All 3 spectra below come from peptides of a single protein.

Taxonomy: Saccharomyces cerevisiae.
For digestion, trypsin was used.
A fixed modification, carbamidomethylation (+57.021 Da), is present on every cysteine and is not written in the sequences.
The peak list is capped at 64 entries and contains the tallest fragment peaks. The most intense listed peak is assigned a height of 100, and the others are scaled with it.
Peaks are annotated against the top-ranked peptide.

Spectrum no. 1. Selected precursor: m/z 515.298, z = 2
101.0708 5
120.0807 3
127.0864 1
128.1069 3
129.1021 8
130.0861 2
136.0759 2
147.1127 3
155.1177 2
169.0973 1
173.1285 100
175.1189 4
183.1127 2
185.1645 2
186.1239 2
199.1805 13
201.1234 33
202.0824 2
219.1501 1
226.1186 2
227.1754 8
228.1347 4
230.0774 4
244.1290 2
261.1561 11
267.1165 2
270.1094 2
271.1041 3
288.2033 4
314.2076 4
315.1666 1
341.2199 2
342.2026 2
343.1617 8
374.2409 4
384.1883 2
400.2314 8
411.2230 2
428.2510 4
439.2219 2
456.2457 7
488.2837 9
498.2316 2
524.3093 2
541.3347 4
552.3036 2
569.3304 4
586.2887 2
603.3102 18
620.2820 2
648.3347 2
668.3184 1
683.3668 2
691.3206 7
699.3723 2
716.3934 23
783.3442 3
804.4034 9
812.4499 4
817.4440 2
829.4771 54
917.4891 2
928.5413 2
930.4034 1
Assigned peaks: 147.1127 = y1 +K | 261.1561 = y2 +N | 374.2409 = y3 +L | 488.2837 = y4 +N | 603.3102 = y5 +D | 716.3934 = y6 +L | 829.4771 = y7 +L | 928.5413 = y8 +V | 201.1234 = b2 +TV | 314.2076 = b3 +L | 129.1021 = y1-H2O | 130.0861 = y1-NH3 | 244.1290 = y2-NH3 | 586.2887 = y5-NH3 | 699.3723 = y6-NH3 | 812.4499 = y7-NH3 | 183.1127 = b2-H2O | 524.3093 = b5-H2O | 173.1285 = a2 | 199.1805 = internal-LL-CO | 202.0824 = internal-DN-CO | 227.1754 = internal-LL | 228.1347 = internal-NL | 230.0774 = internal-DN | 342.2026 = internal-LLD | 343.1617 = internal-LDN | 456.2457 = internal-LLDN
Rank 1: TVLLDNLNK
Certainty: confident, 99%

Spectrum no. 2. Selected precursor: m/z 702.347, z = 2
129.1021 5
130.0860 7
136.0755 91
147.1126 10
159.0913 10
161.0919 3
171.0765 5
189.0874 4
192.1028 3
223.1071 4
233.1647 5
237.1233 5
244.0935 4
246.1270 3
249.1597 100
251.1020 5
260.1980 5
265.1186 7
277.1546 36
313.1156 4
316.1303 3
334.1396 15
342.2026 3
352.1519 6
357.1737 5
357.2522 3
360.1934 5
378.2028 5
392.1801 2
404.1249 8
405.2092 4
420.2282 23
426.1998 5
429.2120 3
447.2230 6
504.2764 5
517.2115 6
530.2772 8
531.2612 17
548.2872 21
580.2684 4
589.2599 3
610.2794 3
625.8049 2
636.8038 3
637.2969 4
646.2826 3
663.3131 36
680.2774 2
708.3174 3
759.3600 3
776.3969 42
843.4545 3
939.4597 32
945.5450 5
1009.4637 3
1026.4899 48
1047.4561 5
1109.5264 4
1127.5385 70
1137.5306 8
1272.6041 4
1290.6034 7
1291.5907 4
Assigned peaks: 147.1126 = y1 +K | 260.1980 = y2 +I | 420.2282 = y3 +C | 548.2872 = y4 +Q | 663.3131 = y5 +D | 776.3969 = y6 +L | 939.4597 = y7 +Y | 1026.4899 = y8 +S | 1127.5385 = y9 +T | 1290.6034 = y10 +Y | 277.1546 = b2 +LY | 378.2028 = b3 +T | 129.1021 = y1-H2O | 130.0860 = y1-NH3 | 530.2772 = y4-H2O | 531.2612 = y4-NH3 | 646.2826 = y5-NH3 | 1009.4637 = y8-NH3 | 1109.5264 = y9-H2O | 1272.6041 = y10-H2O | 636.8038 = y10-H2O++ | 637.2969 = y10-NH3++ | 360.1934 = b3-H2O | 447.2230 = b4-H2O | 249.1597 = a2 | 161.0919 = internal-TS-CO | 171.0765 = internal-TS-H2O | 189.0874 = internal-TS | 223.1071 = internal-SY-CO | 237.1233 = internal-YT-CO | 244.0935 = internal-DQ | 251.1020 = internal-SY | 265.1186 = internal-YT | 334.1396 = internal-YTS-H2O | 352.1519 = internal-YTS | 392.1801 = internal-YLD | 404.1249 = internal-DQC | 517.2115 = internal-LDQC | 136.0755 = imm(Y)
Rank 1: LYTSYLDQCIK
Certainty: confident, 99%

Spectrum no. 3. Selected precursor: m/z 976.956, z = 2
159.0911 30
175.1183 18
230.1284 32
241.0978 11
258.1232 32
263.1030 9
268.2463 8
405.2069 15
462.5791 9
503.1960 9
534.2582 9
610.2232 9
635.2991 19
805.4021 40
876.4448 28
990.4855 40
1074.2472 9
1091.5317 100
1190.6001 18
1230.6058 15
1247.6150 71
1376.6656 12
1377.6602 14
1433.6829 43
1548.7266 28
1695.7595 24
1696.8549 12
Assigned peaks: 175.1183 = y1 +R | 405.2069 = y3 +TE | 534.2582 = y4 +E | 635.2991 = y5 +T | 805.4021 = y7 +GI | 876.4448 = y8 +A | 990.4855 = y9 +N | 1091.5317 = y10 +T | 1190.6001 = y11 +V | 1247.6150 = y12 +G | 1376.6656 = y13 +E | 1433.6829 = y14 +G | 1695.7595 = y16 +FD | 258.1232 = b2 +WA | 1230.6058 = y12-NH3 | 230.1284 = a2 | 263.1030 = internal-FD | 159.0911 = imm(W) | 1377.6602 = y13 13C
Rank 1: WAFDGEGVTNAGITETER
Certainty: confident, 99%

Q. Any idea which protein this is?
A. U3 small nucleolar RNA-associated protein 10 (UTP10, P42945).